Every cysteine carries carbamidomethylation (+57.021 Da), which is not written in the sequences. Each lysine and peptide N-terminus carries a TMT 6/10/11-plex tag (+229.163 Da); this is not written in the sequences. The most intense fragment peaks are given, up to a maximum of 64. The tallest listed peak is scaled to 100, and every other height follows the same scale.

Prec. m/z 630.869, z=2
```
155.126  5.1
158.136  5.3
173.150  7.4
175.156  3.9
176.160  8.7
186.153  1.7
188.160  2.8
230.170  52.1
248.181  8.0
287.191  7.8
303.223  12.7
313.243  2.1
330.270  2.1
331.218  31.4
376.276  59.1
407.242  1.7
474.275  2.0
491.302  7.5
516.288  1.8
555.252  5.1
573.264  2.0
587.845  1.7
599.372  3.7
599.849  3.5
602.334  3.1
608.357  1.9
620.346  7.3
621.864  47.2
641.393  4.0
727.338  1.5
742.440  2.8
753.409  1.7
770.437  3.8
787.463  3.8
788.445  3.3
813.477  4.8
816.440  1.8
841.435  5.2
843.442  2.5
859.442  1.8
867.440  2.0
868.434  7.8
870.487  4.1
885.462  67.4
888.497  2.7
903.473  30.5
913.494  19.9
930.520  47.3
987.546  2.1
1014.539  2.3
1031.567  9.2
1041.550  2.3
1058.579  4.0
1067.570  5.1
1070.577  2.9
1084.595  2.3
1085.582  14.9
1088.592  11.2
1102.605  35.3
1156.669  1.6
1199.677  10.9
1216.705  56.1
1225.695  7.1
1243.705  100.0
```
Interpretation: TPGREDK [very high, 98%]
Modifications: only the fixed ones
Chemical formula: C48[13C]8H95N13[15N]2O17
Theoretical neutral mass: 1259.7239 Da
Share of listed intensity explained: 49%
Bond coverage: 4 of 6
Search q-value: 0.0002
Residues the ladder does not order: P2-R4
Explained peaks:
mz,ion
230.170,intact tag
303.223,a1
331.218,b1
376.276,y1
474.275,y2-NH3
491.302,y2
555.252,PGRED internal
602.334,y3-H2O
620.346,y3
621.864,precursor-H2O^2+
641.393,b4
742.440,a5
753.409,b5-NH3
770.437,b5
816.440,y5-NH3
868.434,b6-NH3
885.462,b6
913.494,y6-NH3
930.520,y6

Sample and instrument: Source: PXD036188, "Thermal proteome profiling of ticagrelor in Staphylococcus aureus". Sample origin: Staphylococcus aureus. Sample details: tmt mix: ticagrelor doses and temperatures (2D thermal proteome profiling). Digest: trypsin. The measurements were made on Q Exactive.